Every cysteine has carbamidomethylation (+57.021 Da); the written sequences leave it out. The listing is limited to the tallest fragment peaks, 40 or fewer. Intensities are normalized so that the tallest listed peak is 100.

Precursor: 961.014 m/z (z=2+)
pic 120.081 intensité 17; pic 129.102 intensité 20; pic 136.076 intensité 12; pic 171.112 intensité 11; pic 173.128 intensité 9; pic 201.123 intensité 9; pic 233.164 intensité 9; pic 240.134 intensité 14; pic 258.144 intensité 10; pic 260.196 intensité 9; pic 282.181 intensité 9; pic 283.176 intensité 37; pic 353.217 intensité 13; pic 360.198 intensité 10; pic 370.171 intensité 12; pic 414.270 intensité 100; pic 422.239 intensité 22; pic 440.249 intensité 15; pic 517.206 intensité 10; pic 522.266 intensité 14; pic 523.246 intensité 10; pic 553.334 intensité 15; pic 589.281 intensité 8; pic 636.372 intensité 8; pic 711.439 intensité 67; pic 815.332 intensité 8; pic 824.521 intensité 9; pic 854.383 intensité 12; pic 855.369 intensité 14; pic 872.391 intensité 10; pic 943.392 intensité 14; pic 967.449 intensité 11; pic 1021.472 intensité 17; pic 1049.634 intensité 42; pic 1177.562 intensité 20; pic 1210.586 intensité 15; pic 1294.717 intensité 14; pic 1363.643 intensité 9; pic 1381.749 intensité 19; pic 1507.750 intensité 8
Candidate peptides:
#1 GPNTGLSGGMPGALPSLPGKI, strong, 90%
Formula: C84H141N23O26S | Residues the ladder does not order: G1-T4, G5-L6, G8-M10, P11-A13, P15-L17, P18-G19, K20-I21
Peak annotations: 171.112 int(GL) | 173.128 int(LS-28) | 201.123 int(LS) | 240.134 int(GLS-18) | 258.144 int(GLS) | 260.196 y2 | 282.181 int(ALP) | 283.176 int(PGK) | 370.171 b4 | 414.270 y4 | 522.266 b6-18 | 523.246 b6-17 | 711.439 y7 | 824.521 y8 | 854.383 b10-18 | 855.369 b10-17 | 872.391 b10 | 1049.634 y11 | 1210.586 b14 | 1294.717 y14 | 1381.749 y15 | 1507.750 b17

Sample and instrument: organism=Homo sapiens. Conditions of this sample: method: strong cation exchange fractionation; extract: strong cation exchange peptide fraction; fraction: SCX fraction 4. The experiment used HCD for fragmentation.